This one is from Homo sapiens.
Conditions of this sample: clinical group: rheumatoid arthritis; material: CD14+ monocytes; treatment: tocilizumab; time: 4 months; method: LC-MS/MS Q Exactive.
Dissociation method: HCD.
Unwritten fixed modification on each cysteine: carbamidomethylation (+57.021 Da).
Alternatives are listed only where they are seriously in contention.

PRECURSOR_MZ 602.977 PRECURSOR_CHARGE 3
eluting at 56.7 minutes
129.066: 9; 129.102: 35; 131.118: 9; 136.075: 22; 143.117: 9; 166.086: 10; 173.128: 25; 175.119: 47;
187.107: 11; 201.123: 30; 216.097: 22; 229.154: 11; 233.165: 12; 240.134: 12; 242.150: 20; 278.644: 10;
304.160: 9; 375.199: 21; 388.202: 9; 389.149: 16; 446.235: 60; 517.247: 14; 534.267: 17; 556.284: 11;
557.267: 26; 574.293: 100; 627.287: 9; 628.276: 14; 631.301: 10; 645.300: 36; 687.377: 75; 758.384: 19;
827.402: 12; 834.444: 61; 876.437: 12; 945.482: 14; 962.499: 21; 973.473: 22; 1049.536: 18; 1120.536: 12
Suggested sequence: KQMEQISQFLQAAER [99%]
Modified residues: none
Intensity explained: 82%
Cleavages seen: 12 of 14
Source protein: Transgelin-2 (TAGLN2, P37802)
Residues: 88-102
Taxon: Homo sapiens
Assigned peaks: {"574.29": "y5", "687.38": "y6", "834.44": "y7", "446.24": "y4", "175.12": "y1", "645.30": "b5", "201.12": "IS internal", "557.27": "y5-NH3", "173.13": "IS-CO internal", "973.47": "b8", "216.10": "SQ internal", "962.50": "y8", "375.20": "y3", "242.15": "QI internal", "758.38": "b6", "1049.54": "y9", "389.15": "QME internal", "945.48": "y8-NH3", "517.25": "b4", "628.28": "b5-NH3", "1120.54": "b9", "827.40": "b7-H2O", "240.13": "b2-NH3", "556.28": "y5-H2O", "278.64": "y5-H2O++", "388.20": "b3", "627.29": "b5-H2O", "304.16": "y2"}